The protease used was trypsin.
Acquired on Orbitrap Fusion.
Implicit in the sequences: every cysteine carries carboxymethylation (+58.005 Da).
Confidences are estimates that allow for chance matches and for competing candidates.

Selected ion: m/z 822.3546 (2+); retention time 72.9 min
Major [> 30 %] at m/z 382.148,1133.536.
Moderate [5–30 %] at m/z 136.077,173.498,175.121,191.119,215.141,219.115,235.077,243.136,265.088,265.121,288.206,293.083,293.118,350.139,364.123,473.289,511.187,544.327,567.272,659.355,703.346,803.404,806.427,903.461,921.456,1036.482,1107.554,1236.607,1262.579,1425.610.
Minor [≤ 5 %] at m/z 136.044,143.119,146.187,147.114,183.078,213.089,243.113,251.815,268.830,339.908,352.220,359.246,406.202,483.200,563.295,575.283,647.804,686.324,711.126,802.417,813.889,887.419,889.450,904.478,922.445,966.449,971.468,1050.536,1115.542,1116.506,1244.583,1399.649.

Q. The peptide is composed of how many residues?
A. It has 14 residues.

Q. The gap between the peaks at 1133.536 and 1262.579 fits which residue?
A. Delta = 129.043; match: glutamate (E) (residue mass 129.043).

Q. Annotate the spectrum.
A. 175.121 is y1, 288.206 is y2, 359.246 is y3, 473.289 is y4, 544.327 is y5, 659.355 is y6, 806.427 is y7, 921.456 is y8, 1036.482 is y9, 1133.536 is y10, 567.272 is y10++, 1262.579 is y11, 1425.610 is y12, 219.115 is b2, 382.148 is b3, 511.187 is b4, 1116.506 is y10-NH3, 191.119 is a2, 483.200 is a4, 213.089 is internal PD, 235.077 is internal AM(+31.99), 265.088 is internal M(+31.99)E-CO, 293.083 is internal M(+31.99)E, 364.123 is internal AM(+31.99)E

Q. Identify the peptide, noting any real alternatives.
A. FAM(+31.99)EPDDFDANALR (0.90)

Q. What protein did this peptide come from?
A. Protein disulfide-isomerase (A0A8D0U721), residues 532 to 545; the same sequence is also encoded elsewhere (other genes: 5).

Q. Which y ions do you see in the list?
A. y1, y2, y3, y4, y5, y6, y7, y8, y9, y10, y11 and y12.

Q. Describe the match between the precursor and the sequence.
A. Error +0.8 ppm vs. calculated m/z 822.3539.

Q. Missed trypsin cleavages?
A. No site was missed.